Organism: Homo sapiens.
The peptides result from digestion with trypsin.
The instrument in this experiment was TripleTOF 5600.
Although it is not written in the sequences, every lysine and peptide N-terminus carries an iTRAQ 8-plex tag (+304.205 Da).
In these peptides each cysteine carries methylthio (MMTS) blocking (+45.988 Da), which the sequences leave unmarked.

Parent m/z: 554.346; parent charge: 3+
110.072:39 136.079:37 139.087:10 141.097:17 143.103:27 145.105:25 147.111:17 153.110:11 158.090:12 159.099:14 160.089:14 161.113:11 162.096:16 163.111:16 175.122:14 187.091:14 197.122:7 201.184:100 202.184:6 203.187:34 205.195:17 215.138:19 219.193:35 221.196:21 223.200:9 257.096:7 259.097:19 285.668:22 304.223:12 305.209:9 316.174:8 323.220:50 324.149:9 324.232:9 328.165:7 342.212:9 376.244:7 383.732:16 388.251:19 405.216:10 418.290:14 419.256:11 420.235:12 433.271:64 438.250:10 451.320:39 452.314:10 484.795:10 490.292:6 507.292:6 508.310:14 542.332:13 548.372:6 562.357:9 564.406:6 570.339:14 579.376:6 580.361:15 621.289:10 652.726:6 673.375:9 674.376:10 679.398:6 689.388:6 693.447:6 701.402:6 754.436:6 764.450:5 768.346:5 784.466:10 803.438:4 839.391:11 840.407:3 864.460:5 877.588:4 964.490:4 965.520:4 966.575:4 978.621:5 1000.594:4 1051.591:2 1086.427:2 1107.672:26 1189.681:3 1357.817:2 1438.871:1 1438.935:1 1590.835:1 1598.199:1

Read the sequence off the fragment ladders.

For precursor m/z 554.346 and charge 3+: neutral mass 1660.016 Da.

Reading from the C-terminal end, the y series starts at water plus a proton (19.018):
y1 451.320: +432.302 = K(+304.21)
y2 580.361: +129.041 = E
y3 693.447: +113.086 = L/I
y? 978.621: +285.174 = a gap, not read here
Remaining mass between the last y ion and MH+: 682.40 = a gap, not read here

b ions: N-terminus first, starting mass one proton (1.007):
b1 433.271: +432.264 = Q with the terminal +304.21
b2 570.339: +137.068 = H
b4 784.466: +214.127 = possibly L/I + T (order not shown)

b 570.339 plus y 978.621 differs from the neutral mass plus two protons by 113.07 = L/I
b 784.466 plus y 978.621 differs from the neutral mass plus two protons by 101.06 = T
b 784.466 plus y 693.447 differs from the neutral mass plus two protons by 184.12 = possibly A + L/I (order not shown)

These steps get as far as QHLT(184.12 Da)LEK, leaving the gaps open. I and L are not distinguished.

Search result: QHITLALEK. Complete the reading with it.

184.12: LA, 184.121 by calculation
The whole peptide comes to 1660.013 Da, against 1660.016 measured.

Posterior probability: 99%
Fragment matches: 110.072 (Imm-H), 285.668 (b2 2+), 342.212 (b3 2+), 383.732 (b4-H2O 2+), 433.271 (b1), 451.320 (y1), 484.795 (b6 2+), 542.332 (a2), 562.357 (y2-H2O), 570.339 (b2), 580.361 (y2), 693.447 (y3), 784.466 (b4), 978.621 (y6)